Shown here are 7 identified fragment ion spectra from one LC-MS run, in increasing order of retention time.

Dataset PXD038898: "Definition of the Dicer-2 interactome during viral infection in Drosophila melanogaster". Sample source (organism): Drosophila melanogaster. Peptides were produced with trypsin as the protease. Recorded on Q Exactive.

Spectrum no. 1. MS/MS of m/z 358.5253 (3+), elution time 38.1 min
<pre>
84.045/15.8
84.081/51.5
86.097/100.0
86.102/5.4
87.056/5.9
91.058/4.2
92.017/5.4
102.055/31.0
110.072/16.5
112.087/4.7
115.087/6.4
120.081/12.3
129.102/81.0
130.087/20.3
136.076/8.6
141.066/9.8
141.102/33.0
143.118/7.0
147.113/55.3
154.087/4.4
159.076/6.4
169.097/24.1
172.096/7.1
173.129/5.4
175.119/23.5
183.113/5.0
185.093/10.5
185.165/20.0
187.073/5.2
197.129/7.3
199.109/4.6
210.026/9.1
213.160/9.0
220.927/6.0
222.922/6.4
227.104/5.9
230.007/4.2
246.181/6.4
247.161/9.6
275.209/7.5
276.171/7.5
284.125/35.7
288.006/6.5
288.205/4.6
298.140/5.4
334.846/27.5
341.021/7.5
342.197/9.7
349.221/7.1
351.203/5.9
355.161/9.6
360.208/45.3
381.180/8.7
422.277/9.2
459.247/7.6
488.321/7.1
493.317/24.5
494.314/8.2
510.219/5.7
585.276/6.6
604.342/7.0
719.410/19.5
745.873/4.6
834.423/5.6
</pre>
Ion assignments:
147.113: y1 +K
275.209: y2 +K
422.277: y3 +F
493.317: y4 +A
247.161: y4(2+)
719.410: y6 +PE
360.208: y6(2+)
334.846: y9(3+) +PAD
169.097: b2 +AP
355.161: b4 +AD
129.102: y1-H2O
130.087: y1-NH3
604.342: y5-H2O
351.203: y6-H2O(2+)
141.102: a2
284.125: internal-PAD
298.140: internal-PEA
381.180: internal-PADP
510.219: internal-PADPE
84.045: E-H2O immonium
84.081: K-NH3 immonium
102.055: E immonium
120.081: F immonium
Peptide call: APADPEAFKK
Confidence in the match: secure

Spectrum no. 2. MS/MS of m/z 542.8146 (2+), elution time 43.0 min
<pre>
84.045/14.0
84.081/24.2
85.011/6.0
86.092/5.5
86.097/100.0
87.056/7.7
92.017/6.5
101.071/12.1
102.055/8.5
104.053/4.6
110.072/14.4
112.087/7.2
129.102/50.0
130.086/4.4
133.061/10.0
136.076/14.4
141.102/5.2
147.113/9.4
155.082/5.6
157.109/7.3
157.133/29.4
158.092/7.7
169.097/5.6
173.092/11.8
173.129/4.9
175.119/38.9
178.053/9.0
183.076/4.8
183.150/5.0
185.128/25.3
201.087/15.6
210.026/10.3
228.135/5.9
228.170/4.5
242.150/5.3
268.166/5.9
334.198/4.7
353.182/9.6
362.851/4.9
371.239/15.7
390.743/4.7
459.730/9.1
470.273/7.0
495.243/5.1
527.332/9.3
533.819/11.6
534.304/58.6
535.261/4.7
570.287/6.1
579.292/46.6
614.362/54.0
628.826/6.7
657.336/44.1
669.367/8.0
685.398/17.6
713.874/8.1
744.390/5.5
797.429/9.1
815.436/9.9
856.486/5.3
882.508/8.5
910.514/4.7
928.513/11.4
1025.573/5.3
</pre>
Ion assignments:
175.119: y1 +R
744.390: y6
815.436: y7 +A
928.513: y8 +L
470.273: b4
669.367: b6 +AQ
797.429: b7 +Q
910.514: b8 +L
157.109: y1-H2O
158.092: y1-NH3
533.819: precursor-H2O(2+)
534.304: precursor-NH3(2+)
84.045: E-H2O immonium
86.097: L/I immonium
101.071: Q immonium
102.055: E immonium
112.087: R-NH3 immonium
Peptide call: RLAEAQQLR
Confidence in the match: secure

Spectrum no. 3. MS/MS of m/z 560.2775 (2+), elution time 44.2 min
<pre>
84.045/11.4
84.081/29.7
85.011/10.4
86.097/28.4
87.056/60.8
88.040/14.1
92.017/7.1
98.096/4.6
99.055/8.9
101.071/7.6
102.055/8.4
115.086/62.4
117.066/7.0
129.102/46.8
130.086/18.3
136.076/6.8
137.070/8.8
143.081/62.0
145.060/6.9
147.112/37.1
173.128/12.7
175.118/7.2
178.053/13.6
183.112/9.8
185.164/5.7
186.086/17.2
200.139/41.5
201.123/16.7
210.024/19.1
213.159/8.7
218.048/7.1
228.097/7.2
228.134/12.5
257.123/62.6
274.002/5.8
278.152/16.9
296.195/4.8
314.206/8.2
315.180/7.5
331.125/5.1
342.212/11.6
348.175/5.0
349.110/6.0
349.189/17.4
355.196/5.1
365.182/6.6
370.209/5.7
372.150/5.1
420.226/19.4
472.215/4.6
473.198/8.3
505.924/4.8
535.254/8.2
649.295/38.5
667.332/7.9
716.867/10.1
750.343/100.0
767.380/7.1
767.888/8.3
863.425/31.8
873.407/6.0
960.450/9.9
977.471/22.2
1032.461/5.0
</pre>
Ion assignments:
147.112: y1 +K
278.152: y2 +M
349.189: y3 +A
420.226: y4 +A
535.254: y5 +D
649.295: y6 +N
750.343: y7 +T
863.425: y8 +L
977.471: y9 +N
143.081: b2 +AA
257.123: b3 +N
370.209: b4 +L
129.102: y1-H2O
130.086: y1-NH3
960.450: y9-NH3
115.086: a2
342.212: a4
186.086: internal-AN
200.139: internal-NL-CO
228.134: internal-NL
331.125: internal-TND
372.150: internal-NDAA
84.081: K-NH3 immonium
86.097: L/I immonium
87.056: N immonium
88.040: D immonium
Peptide call: AANLTNDAAMK
Confidence in the match: secure

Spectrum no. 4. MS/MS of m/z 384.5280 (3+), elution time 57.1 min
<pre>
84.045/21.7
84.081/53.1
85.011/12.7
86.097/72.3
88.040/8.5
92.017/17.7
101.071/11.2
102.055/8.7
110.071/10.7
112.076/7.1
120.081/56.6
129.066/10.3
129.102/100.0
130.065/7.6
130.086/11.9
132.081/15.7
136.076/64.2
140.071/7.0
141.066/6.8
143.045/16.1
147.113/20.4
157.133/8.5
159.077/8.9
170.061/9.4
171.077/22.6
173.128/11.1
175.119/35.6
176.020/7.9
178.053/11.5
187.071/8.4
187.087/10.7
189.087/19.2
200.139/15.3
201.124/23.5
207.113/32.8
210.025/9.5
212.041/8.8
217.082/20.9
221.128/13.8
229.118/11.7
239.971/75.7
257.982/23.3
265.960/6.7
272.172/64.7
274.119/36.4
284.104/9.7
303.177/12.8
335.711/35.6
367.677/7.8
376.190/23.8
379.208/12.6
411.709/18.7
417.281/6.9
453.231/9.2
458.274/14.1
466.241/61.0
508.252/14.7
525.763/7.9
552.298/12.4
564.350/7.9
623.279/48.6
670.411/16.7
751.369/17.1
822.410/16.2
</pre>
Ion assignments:
175.119: y1 +R
379.208: y3 +FG
508.252: y4 +E
623.279: y5 +D
751.369: y6 +K
376.190: y6(2+)
822.410: y7 +A
411.709: y7(2+)
525.763: y9(2+) +DL
217.082: b2 +TD
367.677: y6-NH3(2+)
189.087: a2
84.045: E-H2O immonium
84.081: K-NH3 immonium
86.097: L/I immonium
88.040: D immonium
102.055: E immonium
120.081: F immonium
Peptide call: TDLAKDEFGR
Confidence in the match: secure

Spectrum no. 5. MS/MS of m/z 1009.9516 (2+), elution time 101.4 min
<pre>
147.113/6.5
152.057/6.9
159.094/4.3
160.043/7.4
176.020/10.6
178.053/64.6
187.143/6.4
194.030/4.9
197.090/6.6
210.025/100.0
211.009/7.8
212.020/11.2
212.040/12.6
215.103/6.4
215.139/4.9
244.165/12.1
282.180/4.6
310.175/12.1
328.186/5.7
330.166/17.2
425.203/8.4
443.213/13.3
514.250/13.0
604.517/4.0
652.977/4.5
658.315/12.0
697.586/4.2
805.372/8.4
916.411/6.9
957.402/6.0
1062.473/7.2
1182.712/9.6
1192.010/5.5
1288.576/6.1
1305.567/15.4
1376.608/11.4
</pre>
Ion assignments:
147.113: y1 +K
244.165: y2 +P
658.315: y6
1062.473: y9 +EQF
1305.567: y11 +NE
1376.608: y12 +A
215.103: b2 +[Acetyl]-AT
328.186: b3 +L
443.213: b4 +D
514.250: b5 +A
916.411: y8-NH3
197.090: b2-H2O
310.175: b3-H2O
425.203: b4-H2O
330.166: internal-TLD
Peptide call: [Acetyl]-ATLDAEANEEQFGNDQPK
Confidence in the match: secure

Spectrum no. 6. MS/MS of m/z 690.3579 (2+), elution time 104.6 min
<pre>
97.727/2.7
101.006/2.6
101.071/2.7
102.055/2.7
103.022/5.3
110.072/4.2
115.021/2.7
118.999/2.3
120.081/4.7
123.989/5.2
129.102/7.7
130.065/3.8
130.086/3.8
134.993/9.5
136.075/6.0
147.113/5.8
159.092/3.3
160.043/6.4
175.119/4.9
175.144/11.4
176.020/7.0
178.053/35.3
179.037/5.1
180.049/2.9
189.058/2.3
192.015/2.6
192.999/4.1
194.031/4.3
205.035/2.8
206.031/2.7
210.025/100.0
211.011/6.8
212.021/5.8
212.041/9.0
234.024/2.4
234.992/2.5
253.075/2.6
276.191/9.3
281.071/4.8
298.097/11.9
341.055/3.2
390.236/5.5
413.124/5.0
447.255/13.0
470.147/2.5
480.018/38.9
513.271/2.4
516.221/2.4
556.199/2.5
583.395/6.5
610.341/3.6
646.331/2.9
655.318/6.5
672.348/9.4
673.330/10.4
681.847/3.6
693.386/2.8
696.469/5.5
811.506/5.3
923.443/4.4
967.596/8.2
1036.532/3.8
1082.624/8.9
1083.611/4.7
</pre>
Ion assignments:
175.119: y1 +R
583.395: y5
696.469: y6 +I
811.506: y7 +D
967.596: y9 +GV
1082.624: y10 +D
610.341: y11(2+) +H
298.097: b2 +C[Carbamidomethyl]H
413.124: b3 +D
470.147: b4 +G
681.847: precursor-NH3(2+)
110.072: H immonium
Peptide call: C[Carbamidomethyl]HDGVDIPLVVR
Confidence in the match: probable

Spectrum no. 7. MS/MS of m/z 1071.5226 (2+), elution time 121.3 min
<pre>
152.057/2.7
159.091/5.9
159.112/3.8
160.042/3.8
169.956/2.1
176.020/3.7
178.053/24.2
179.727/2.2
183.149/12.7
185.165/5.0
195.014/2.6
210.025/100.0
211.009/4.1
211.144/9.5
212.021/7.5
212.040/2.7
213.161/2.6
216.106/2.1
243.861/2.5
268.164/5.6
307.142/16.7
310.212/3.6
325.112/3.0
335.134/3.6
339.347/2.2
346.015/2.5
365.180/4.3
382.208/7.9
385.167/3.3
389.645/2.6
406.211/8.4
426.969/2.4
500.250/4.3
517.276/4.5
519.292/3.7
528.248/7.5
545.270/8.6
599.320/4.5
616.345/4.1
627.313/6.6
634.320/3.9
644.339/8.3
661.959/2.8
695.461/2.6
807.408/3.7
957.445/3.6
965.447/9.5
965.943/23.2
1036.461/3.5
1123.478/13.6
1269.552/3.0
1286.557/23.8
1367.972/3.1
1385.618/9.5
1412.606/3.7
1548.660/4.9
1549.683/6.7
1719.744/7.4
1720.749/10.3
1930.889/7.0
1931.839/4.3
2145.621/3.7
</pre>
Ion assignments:
307.142: y2 +C[Carbamidomethyl]K
406.211: y3 +V
519.292: y4 +L
634.320: y5 +D
1036.461: y8 +C[Carbamidomethyl]QN
1123.478: y9 +S
1286.557: y10 +Y
1385.618: y11 +V
1548.660: y12 +Y
1719.744: y14 +GN
965.447: y16(2+) +PL
213.161: b2 +VI
310.212: b3 +P
185.165: a2
268.164: internal-PLG
335.134: internal-GNY
382.208: internal-PLGN
545.270: internal-PLGNY
644.339: internal-PLGNYV
1720.749: y14 M+1
Peptide call: VIPLGNYVYSC[Carbamidomethyl]QNDLVC[Carbamidomethyl]K
Confidence in the match: secure